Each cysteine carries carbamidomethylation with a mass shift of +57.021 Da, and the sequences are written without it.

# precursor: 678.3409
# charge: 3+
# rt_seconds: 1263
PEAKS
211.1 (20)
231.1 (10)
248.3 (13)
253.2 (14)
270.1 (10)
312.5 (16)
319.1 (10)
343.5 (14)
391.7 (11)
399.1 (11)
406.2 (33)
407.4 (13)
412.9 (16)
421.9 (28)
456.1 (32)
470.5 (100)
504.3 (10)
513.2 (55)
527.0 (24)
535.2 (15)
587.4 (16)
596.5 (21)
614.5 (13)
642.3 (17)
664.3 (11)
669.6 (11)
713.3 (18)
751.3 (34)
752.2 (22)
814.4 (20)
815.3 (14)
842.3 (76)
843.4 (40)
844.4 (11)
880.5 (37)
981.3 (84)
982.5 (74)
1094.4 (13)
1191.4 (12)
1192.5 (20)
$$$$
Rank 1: IRKDEAEPITESEESATK, probability 0.99
Monoisotopic mass: 2031.9960 Da
Bond coverage: 13 of 17
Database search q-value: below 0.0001
Protein match: Uncharacterized lipoprotein YdeJ (ydeJ, P96667)
Protein's organism: Bacillus subtilis
Peaks accounted for:
470.5 b8²⁺
981.3 y9
842.3 b7
513.2 b4
843.4 b7 iso1
880.5 y8
751.3 y7
406.2 y4
421.9 b7²⁺
527.0 b9²⁺
752.2 y7 iso1
596.5 y11²⁺
814.4 b14²⁺ or a7
713.3 b6
642.3 b5
587.4 y11-H2O²⁺
535.2 y5
248.3 y2 or b4-H2O²⁺
1094.4 y10
1191.4 y11
664.3 y6
319.1 y3
231.1 y2-NH3
270.1 b2

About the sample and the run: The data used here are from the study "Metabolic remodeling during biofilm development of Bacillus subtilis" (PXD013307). Source species: Bacillus subtilis subsp. subtilis NCIB 3610 = ATCC 6051 = DSM 10. The sample: strain: NCIB 3610; material: pellicle biofilm cells; time: 28 h. The protease here was trypsin. Acquired with HCD fragmentation. Fragment masses are of low resolution, good to about 0.5 m/z.